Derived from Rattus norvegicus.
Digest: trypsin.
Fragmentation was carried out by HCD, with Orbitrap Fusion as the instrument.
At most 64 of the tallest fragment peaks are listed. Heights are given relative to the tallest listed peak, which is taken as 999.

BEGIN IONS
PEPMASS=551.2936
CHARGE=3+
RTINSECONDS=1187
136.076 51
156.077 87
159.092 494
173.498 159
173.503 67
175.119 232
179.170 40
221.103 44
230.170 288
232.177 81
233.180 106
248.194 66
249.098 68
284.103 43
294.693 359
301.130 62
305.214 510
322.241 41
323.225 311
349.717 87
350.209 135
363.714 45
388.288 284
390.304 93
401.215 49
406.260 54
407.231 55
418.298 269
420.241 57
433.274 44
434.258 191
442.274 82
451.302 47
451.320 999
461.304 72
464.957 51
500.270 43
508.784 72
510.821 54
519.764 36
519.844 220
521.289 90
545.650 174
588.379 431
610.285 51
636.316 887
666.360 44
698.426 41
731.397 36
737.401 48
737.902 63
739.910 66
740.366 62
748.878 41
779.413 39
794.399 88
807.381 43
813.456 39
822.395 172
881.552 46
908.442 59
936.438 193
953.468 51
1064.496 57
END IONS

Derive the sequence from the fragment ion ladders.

Precursor at m/z 551.2936 and 3+, hence neutral mass 1650.859 Da.

For the b series, read from the N-terminus and start from a proton (1.007):
b1 434.258: +433.251 = E with the terminal +304.21
b2 521.289: +87.031 = S
b3 636.316: +115.027 = D
b4 822.395: +186.079 = W
b5 936.438: +114.043 = N
b6 1064.496: +128.058 = Q
Step from the last b ion to MH+ less water: 569.36 = a gap that may be H + K(+304.21) (this step gives no order)

What the steps support is [TMTpro]-ESDWNQ<gap 569.36>; they leave the rest open.

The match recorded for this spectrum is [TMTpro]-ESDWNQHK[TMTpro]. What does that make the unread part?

569.36 Da is HK[TMTpro], whose residues add up to 569.361.
Whole peptide: calculated 1650.861 Da, measured 1650.859.

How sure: 0.99
Fragment annotation:
imm W 159.092
y2²⁺ 294.693
internal-WN 301.130
whole tag 305.214
y3-NH3²⁺ 350.209
a1 406.260
y4-NH3²⁺ 407.231
b1 434.258
y1 451.320
y5-NH3²⁺ 500.270
y5²⁺ 508.784
b2 521.289
y2 588.379
b3 636.316
y3-H2O 698.426
a4 794.399
y4-NH3 813.456
b4 822.395
a5 908.442
b5 936.438
b6 1064.496